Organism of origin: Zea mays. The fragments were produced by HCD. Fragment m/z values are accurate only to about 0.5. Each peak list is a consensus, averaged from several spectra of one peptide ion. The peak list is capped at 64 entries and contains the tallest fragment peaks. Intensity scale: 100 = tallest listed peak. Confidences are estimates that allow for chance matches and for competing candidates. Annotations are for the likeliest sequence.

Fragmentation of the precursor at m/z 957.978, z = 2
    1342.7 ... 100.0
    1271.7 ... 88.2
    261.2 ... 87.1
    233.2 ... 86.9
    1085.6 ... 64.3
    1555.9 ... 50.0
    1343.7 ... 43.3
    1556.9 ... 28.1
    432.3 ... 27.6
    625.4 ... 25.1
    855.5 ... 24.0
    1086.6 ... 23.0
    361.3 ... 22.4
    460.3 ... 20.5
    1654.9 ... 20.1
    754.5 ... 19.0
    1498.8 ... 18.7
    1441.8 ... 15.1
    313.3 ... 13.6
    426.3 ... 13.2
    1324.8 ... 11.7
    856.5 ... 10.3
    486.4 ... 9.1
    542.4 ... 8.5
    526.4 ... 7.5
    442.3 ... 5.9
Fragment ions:
m/z 233.2: a2
m/z 261.2: b2
m/z 625.4: y5
m/z 754.5: y6
m/z 855.5: y7
m/z 856.5: y7 iso1
m/z 1085.6: y9
m/z 1086.6: y9 iso1
m/z 1271.7: y10
m/z 1324.8: y11-H2O
m/z 1342.7: y11
m/z 1343.7: y11 iso1
m/z 1441.8: y12
m/z 1498.8: y13
m/z 1555.9: y14
m/z 1556.9: y14 iso1
m/z 1654.9: y15
Proposed peptide: IFVGGVAWETTEETFTK - 99%
Mods: none | Formula: C89H131N19O28 | Theoretical neutral mass: 1913.9411 Da | Share of listed intensity explained: 85% | Backbone bonds with an ion: 10 of 16